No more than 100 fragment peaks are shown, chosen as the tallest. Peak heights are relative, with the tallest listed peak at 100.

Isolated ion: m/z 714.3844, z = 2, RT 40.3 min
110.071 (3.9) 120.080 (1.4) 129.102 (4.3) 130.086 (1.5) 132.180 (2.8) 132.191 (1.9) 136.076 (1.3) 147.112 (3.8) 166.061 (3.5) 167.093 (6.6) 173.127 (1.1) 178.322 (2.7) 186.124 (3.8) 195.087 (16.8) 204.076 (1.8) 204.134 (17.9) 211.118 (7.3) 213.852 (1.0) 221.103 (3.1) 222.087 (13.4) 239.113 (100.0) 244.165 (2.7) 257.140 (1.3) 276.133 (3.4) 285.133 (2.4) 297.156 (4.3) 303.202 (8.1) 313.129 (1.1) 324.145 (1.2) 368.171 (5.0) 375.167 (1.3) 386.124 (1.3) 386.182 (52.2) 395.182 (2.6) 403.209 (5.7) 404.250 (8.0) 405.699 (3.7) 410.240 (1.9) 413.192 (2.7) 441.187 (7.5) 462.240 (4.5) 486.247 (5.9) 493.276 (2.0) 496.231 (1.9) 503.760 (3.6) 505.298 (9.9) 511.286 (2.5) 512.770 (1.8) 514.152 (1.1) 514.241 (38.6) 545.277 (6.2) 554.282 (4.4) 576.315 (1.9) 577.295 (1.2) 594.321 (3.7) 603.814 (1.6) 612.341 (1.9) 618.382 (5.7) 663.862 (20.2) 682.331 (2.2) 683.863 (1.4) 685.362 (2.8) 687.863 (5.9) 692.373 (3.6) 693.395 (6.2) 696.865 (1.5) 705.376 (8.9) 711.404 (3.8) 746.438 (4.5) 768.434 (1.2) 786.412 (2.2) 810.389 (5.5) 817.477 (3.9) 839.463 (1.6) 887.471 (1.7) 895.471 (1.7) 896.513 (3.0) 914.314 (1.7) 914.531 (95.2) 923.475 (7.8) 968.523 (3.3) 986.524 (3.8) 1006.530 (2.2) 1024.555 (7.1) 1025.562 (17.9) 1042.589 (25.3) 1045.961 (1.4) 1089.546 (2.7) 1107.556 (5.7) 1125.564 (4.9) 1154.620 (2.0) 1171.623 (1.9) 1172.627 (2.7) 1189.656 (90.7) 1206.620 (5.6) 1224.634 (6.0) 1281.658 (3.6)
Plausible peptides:
* THFQPAQLTTVGK - very strong, 99%
Modifications: none
Calculated monoisotopic mass: 1426.7569 Da
Matched intensity: 80%
Termini: one end was not made by the enzyme
Peak assignments: 110.071 = imm. H, 120.080 = imm. F, 129.102 = y1-H2O, 130.086 = y1-NH3, 147.112 = y1, 186.124 = y2-H2O, 204.134 = y2, 211.118 = a2, 221.103 = b2-H2O, 239.113 = b2, 257.140 = int HF-CO, 276.133 = int FQ, 285.133 = int HF, 297.156 = int QPA, 303.202 = y3, 368.171 = b3-H2O, 386.182 = b3, 404.250 = y4, 405.699 = b7++, 410.240 = int PAQL, 413.192 = int HFQ, 462.240 = b8++, 486.247 = a4, 496.231 = b4-H2O, 503.760 = b9-H2O++, 505.298 = y5, 511.286 = int PAQLT, 514.241 = b4, 554.282 = b10-H2O++, 603.814 = b11-H2O++, 618.382 = y6, 663.862 = y12++, 682.331 = b6, 705.376 = p-H2O++, 746.438 = y7, 810.389 = b7, 817.477 = y8, 896.513 = y9-H2O, 914.531 = y9, 923.475 = b8, 1025.562 = y10-NH3, 1042.589 = y10, 1107.556 = b10-H2O, 1125.564 = b10, 1172.627 = y11-NH3, 1189.656 = y11, 1206.620 = b11-H2O, 1224.634 = b11, 1281.658 = b12

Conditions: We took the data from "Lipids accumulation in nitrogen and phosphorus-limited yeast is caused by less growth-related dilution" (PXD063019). Species in the dataset: Yarrowia lipolytica and Rhodotorula toruloides. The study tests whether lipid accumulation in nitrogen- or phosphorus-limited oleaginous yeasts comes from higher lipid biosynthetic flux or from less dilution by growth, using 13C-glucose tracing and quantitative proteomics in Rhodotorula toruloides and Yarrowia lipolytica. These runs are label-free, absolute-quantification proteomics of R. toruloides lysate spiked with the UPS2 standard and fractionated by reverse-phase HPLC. Recorded for this sample: strain: IFO0880; material: cells; method: label-free data-dependent acquisition, Orbitrap Fusion Lumos. The peptides come from proteins digested with trypsin. Precursors were fragmented using HCD.